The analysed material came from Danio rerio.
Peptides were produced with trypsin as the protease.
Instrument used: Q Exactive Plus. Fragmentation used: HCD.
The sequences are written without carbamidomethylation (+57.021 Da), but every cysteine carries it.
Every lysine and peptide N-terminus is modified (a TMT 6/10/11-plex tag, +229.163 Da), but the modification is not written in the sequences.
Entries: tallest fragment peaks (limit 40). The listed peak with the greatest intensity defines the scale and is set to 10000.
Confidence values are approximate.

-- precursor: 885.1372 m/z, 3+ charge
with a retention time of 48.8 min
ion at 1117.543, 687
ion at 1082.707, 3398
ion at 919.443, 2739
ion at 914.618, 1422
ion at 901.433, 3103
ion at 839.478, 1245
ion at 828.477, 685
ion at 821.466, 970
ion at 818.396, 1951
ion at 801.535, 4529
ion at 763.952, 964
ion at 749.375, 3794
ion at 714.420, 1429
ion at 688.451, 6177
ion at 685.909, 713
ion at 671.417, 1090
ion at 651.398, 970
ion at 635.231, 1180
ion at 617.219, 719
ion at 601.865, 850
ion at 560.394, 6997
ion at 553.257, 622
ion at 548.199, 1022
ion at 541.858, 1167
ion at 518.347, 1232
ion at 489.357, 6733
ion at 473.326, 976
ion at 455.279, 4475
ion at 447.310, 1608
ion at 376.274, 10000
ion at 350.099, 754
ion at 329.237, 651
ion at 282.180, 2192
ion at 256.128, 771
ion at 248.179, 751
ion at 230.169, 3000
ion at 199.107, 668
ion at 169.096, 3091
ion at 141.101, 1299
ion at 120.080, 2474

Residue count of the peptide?
Number of residues: 21.

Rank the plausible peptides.
VGS[+79.9663]PVSTPTSM[+15.9949]DSPALLQALK
Probability correct: 0.99

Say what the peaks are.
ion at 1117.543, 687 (b9-H2O)
ion at 1082.707, 3398 (y8)
ion at 919.443, 2739 (b7-H2O)
ion at 914.618, 1422 (y6)
ion at 901.433, 3103 (n/a)
ion at 839.478, 1245 (b7-H3PO4)
ion at 828.477, 685 (n/a)
ion at 821.466, 970 (n/a)
ion at 818.396, 1951 (b6-H2O)
ion at 801.535, 4529 (y5)
ion at 763.952, 964 (n/a)
ion at 749.375, 3794 (b5)
ion at 714.420, 1429 (n/a)
ion at 688.451, 6177 (y4)
ion at 685.909, 713 (n/a)
ion at 671.417, 1090 (n/a)
ion at 651.398, 970 (b5-H3PO4)
ion at 635.231, 1180 (PTSM[+15.9949]DS internal)
ion at 617.219, 719 (n/a)
ion at 601.865, 850 (n/a)
ion at 560.394, 6997 (y3)
ion at 553.257, 622 (b3)
ion at 548.199, 1022 (PTSM[+15.9949]D internal)
ion at 541.858, 1167 (y8^2)
ion at 518.347, 1232 (n/a)
ion at 489.357, 6733 (y2)
ion at 473.326, 976 (n/a)
ion at 455.279, 4475 (b3-H3PO4)
ion at 447.310, 1608 (n/a)
ion at 376.274, 10000 (y1)
ion at 350.099, 754 (SM[+15.9949]D internal)
ion at 329.237, 651 (b1)
ion at 282.180, 2192 (PAL internal)
ion at 256.128, 771 (SPA internal)
ion at 248.179, 751 (n/a)
ion at 230.169, 3000 (tag ion)
ion at 199.107, 668 (TP internal)
ion at 169.096, 3091 (PA internal)
ion at 141.101, 1299 (PA-CO internal)
ion at 120.080, 2474 (n/a)

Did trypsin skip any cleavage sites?
It has none.

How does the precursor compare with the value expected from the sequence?
Calc. m/z 885.1356, error +1.8 ppm.

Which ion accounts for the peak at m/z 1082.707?
m/z: 1082.707 | Ion: y8 | Description: the last 8 residues (PALLQALK), charge 1+